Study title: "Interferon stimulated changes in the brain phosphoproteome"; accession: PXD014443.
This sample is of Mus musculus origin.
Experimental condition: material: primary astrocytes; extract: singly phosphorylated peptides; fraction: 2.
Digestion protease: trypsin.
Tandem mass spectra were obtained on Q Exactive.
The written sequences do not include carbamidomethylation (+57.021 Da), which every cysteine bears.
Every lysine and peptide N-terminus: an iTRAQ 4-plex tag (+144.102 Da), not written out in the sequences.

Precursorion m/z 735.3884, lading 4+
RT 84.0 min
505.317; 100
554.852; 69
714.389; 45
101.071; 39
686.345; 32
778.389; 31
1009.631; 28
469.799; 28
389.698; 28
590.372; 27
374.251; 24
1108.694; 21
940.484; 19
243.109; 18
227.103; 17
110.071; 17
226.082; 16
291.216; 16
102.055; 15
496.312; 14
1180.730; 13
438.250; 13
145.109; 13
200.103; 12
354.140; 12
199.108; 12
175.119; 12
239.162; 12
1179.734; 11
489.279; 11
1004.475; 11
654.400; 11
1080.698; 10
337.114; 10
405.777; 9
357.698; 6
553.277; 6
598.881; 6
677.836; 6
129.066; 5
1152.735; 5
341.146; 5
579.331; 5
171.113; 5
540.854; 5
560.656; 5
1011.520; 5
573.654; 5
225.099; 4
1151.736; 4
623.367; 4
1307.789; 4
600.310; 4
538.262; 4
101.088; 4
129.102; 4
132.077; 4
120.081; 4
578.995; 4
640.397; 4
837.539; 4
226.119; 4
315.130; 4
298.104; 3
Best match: VLRPQVTAVAQQNQGEAPEPQDM(+15.99)K
Confidence: 99%
Could also be: n/a
Chemical formula: C119[13C]6H208N36[15N]2O41S | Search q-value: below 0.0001 | Protein match: Cytoplasmic dynein 1 heavy chain 1 (Dync1h1, Q9JHU4) | Precursor neutral mass: 2937.524 Da
Fragment assignments: Imm-Q (101.07), Imm-E (102.06), whole tag (145.11), int. AV (171.11), int. PE-28 (199.11), int. AQ (200.10), int. PQ (226.12), int. PE (227.10), int. QN (243.11), y(1) (291.22), int. QGE (315.13), int. PQD (341.15), y(5)-64^2+ (357.70), y(2)-64 (374.25), y(5)^2+ (389.70), y(2) (438.25), b(7)^2+ (469.80), y(3)-64 (489.28), b(8)-18^2+ (496.31), b(8)^2+ (505.32), y(8)^2+ (538.26), y(3) (553.28), b(9)^2+ (554.85), b(10)^2+ (590.37), b(11)^2+ (654.40), y(5)-64 (714.39), y(5) (778.39), b(6) (837.54), y(7)-64 (940.48), y(7) (1004.48), b(8) (1009.63), y(8)-64 (1011.52), a(9) (1080.70), b(9) (1108.69), a(10) (1151.74), a(10) iso1 (1152.74), b(10) (1179.73), b(10) iso1 (1180.73), b(11) (1307.79)